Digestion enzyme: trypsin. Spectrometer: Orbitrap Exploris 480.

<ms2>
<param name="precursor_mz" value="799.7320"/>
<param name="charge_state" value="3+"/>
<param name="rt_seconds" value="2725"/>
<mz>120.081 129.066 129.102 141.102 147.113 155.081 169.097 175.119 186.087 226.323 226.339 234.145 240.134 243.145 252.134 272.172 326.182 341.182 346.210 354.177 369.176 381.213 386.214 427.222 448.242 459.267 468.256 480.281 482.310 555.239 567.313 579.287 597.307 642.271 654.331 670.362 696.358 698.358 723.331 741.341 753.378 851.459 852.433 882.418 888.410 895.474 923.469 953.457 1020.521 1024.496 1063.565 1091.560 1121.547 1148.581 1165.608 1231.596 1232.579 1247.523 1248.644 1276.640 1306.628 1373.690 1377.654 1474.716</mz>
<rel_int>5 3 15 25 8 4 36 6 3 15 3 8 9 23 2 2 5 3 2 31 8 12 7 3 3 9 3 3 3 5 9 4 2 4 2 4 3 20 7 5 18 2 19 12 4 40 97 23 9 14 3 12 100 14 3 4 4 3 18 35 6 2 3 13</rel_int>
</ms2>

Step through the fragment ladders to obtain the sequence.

The precursor ion (m/z 799.7320, charge 3+) has a neutral mass of 2396.174 Da.

y ions: C-terminus first, starting mass water plus a proton (19.018):
y1 147.113: +128.095 = K
y2 234.145: +87.032 = S
y3 381.213: +147.068 = F
y4 480.281: +99.068 = V
y5 567.313: +87.032 = S
y6 696.358: +129.045 = E
y7 753.378: +57.020 = G
y8 882.418: +129.040 = E
y9 953.457: +71.039 = A
y10 1024.496: +71.039 = A
y11 1121.547: +97.051 = P
y13 1306.628: +185.081 = possibly A + N, or G + Q (order not shown)
y14 1377.654: +71.026 = A
y15 1474.716: +97.062 = P
MH+ minus the last y ion: 922.47 = a stretch of undetermined residues

b-ion series, N-terminus onward, starting at 1.007 (a proton):
b ion 386.214: +385.207 = a stretch of undetermined residues
b ion 597.307: +211.093 = possibly N + P (order not shown)
b ion 698.358: +101.051 = T
b ion 852.433: +154.075 = possibly G + P (order not shown)
b ion 923.469: +71.036 = A
b ion 1020.521: +97.052 = P
b ion 1091.560: +71.039 = A
b ion 1148.581: +57.021 = G
b ion 1276.640: +128.059 = Q
b ion 1373.690: +97.050 = P

Combined: <385.207><211.093>T<154.075>APAGQPAAEGESVFSK. These steps give only the mass of each gap.

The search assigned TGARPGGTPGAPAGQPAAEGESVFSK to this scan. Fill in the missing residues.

TGAR accounts for the 385.207 gap (calc. 385.207).
PGG accounts for the 211.093 gap (calc. 211.096).
PG accounts for the 154.075 gap (calc. 154.074).
Calculated mass 2396.172 Da; observed 2396.174 Da.

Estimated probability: 99%
Fragment matches: 147.11 is y1 +K; 234.15 is y2 +S; 381.21 is y3 +F; 480.28 is y4 +V; 567.31 is y5 +S; 696.36 is y6 +E; 753.38 is y7 +G; 882.42 is y8 +E; 953.46 is y9 +A; 1024.50 is y10 +A; 1121.55 is y11 +P; 1306.63 is y13 +GQ; 1377.65 is y14 +A; 1474.72 is y15 +P; 386.21 is b4; 597.31 is b7 +PGG; 698.36 is b8 +T; 852.43 is b10 +PG; 923.47 is b11 +A; 1020.52 is b12 +P; 1091.56 is b13 +A; 1148.58 is b14 +G; 1276.64 is b15 +Q; 1373.69 is b16 +P; 129.10 is y1-H2O; 1231.60 is y12-H2O; 1232.58 is y12-NH3; 670.36 is a8; 895.47 is a11; 1063.57 is a13; 1248.64 is a15; 129.07 is int(GA); 141.10 is int(AP-CO); 155.08 is int(PG); 169.10 is int(AP); 186.09 is int(GQ); 240.13 is int(APA); 354.18 is int(PAGQ); 369.18 is int(PAAE); 555.24 is int(PAAEGE); 120.08 is imm F